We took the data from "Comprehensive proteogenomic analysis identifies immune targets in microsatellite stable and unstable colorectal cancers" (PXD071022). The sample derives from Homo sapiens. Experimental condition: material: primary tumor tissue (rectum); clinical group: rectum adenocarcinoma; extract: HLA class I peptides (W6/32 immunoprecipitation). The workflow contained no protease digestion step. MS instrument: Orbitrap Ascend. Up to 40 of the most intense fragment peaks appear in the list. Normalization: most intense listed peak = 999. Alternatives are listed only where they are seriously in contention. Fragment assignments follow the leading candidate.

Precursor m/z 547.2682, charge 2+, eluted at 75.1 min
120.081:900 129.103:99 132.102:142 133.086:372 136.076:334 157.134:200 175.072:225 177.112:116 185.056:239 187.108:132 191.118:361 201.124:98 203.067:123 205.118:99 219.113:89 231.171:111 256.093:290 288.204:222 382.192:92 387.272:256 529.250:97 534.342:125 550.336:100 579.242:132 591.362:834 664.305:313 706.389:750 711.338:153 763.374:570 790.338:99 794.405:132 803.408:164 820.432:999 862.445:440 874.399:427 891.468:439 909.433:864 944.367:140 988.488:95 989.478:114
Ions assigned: 132.102: y1 | 288.204: y2 | 387.272: y3 | 534.342: y4 | 591.362: y5 | 706.389: y6 | 820.432: y7 | 891.468: y8 | 203.067: b2 | 803.408: y7-NH3 | 185.056: b2-H2O | 256.093: b3-H2O | 175.072: a2 | 120.081: imm(F)
Possible sequences:
- DSANDGFVRL 99%
Modifications: none
Molecular formula: C46H72N14O17
Error: +1.7 ppm
Matched intensity: 50%
Bond coverage: 8 of 9
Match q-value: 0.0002
Protein: Heterogeneous nuclear ribonucleoprotein F (HNRNPF, P52597)
Location: 106-115
Protein's organism: Homo sapiens
Measured neutral mass: 1092.522 Da
Order not fixed by the main ion series: D1-S2